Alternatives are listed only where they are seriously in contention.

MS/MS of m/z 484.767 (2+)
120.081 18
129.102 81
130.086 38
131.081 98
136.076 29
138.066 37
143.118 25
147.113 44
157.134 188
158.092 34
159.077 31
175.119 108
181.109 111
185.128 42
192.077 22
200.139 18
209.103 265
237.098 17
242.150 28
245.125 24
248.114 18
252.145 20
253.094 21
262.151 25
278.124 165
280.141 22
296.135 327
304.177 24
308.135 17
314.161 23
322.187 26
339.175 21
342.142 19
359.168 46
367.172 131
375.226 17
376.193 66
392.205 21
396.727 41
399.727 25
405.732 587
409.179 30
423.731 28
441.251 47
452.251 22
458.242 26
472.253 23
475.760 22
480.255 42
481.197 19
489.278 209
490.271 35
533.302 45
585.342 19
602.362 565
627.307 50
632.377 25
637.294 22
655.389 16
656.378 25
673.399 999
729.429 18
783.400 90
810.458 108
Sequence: SAHALLNSR
Confidence: 80%
Close rivals: SAHAILNSR - 20%
The sequence fits with Ile and with Leu.
Precursor neutral mass: 967.519 Da
Fragment assignments, assuming the first: 175.119 (y1); 262.151 (y2); 376.193 (y3); 489.278 (y4); 602.362 (y5); 673.399 (y6); 810.458 (y7); 405.732 (y7^2); 441.251 (y8^2); 159.077 (b2); 296.135 (b3); 367.172 (b4); 480.255 (b5); 158.092 (y1-NH3); 245.125 (y2-NH3); 359.168 (y3-NH3); 472.253 (y4-NH3); 655.389 (y6-H2O); 656.378 (y6-NH3); 396.727 (y7-H2O^2); 278.124 (b3-H2O); 131.081 (a2); 339.175 (a4); 475.760 (parent-H2O^2); 157.134 (internal AL-CO); 181.109 (internal AH-CO); 185.128 (internal AL); 209.103 (internal AH); 280.141 (internal AHA); 322.187 (internal HAL)

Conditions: The sample: organism: Metallosphaera javensis and Candidatus Micrarchaeota ARM-1; material: whole cells; treatment: co-culture with symbiont ARM-1. Proteins were proteolysed with trypsin. Note that the data were acquired on Orbitrap Exploris 480 with HCD fragmentation.